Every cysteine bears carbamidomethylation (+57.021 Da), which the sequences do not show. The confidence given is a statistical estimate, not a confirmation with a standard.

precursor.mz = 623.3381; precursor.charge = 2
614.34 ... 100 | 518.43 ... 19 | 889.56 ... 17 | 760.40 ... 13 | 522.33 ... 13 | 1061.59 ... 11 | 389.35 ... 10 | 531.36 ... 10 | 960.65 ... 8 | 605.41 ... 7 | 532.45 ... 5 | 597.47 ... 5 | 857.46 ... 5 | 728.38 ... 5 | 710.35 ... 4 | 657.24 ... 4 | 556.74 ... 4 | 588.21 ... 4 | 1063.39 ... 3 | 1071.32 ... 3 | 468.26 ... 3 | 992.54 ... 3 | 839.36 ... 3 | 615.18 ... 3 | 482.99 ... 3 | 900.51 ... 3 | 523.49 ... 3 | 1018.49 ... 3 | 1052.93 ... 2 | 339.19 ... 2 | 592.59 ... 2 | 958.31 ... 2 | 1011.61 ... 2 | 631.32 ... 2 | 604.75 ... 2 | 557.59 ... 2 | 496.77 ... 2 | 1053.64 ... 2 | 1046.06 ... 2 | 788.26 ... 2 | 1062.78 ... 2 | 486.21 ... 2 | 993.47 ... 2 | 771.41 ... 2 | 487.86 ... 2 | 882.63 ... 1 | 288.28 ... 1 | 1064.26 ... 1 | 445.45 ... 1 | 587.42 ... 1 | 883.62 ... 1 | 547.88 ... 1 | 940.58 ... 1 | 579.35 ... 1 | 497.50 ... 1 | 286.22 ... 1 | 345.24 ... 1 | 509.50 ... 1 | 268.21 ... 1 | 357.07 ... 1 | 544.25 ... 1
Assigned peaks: 389.35 is y3 +TIR; 518.43 is y4 +E; 631.32 is y5 +I; 760.40 is y6 +E; 889.56 is y7 +E; 960.65 is y8 +A; 1061.59 is y9 +T; 531.36 is y9++; 728.38 is b7; 857.46 is b8 +E; 958.31 is b9 +T; 522.33 is y9-H2O++; 339.19 is b4-H2O; 468.26 is b5-H2O; 597.47 is b6-H2O; 710.35 is b7-H2O; 839.36 is b8-H2O; 614.34 is prec-H2O++; 1062.78 is y9 isotope
Assignment: LATAEEIETIR
ID confidence: firm
Calculated monoisotopic mass: 1244.6612 Da | Error: +0.3 ppm | Share of listed intensity explained: 72% | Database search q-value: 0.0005 | Source protein: Phosphoribosylaminoimidazole-succinocarboxamide synthase (purC, A0ABY6HI99) | Organism: Acetobacterium wieringae | Precursor neutral mass: 1244.662 Da

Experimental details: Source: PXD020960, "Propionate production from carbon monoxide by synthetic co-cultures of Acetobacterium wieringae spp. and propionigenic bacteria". The study's record names Acetobacterium wieringae and Anaerotignum neopropionicum DSM 3847. Conditions of this sample: strain: Acetobacterium wieringae strain JM + Anaerotignum neopropionicum DSM 3847; material: cell pellet; treatment: carbon monoxide with 20 mM acetate; medium: basal medium with 1 mM formate, 0.1 g/L yeast extract, 20 mM acetate, CO/N2/CO2 (50:30:20) headspace; time: day 15; extract: SDS lysate, in-gel trypsin digest; fraction: gel slice 3. Cleavage enzyme: trypsin. Instrument: LTQ Orbitrap; fragmentation: CID. Fragment tolerance: 0.5 m/z.